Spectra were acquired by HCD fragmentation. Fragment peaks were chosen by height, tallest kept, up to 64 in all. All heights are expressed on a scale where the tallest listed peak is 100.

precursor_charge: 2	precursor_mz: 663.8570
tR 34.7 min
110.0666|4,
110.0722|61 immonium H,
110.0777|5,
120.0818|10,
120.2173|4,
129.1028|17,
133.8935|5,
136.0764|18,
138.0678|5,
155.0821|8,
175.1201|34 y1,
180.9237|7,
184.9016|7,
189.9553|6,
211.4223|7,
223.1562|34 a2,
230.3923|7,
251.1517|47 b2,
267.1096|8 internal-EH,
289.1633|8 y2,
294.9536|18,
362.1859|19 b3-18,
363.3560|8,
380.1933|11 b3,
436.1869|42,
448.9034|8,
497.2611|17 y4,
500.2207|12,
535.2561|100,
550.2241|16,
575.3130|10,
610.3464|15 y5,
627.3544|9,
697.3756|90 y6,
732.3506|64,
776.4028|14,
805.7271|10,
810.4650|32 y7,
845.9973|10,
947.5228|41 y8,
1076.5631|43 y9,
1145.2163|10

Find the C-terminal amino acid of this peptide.
Residue: arginine (R).

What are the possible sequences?
HLEHLSLAHNR (confident)

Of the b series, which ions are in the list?
b2 and b3.

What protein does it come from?
Transforming growth factor beta activator LRRC32 (LRRC32, Q14392), residues 98 to 108.

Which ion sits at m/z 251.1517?
m/z 251.1517 = b2; the first 2 residues (HL), charge 1+.

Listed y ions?
y1, y2, y4, y5, y6, y7, y8 and y9.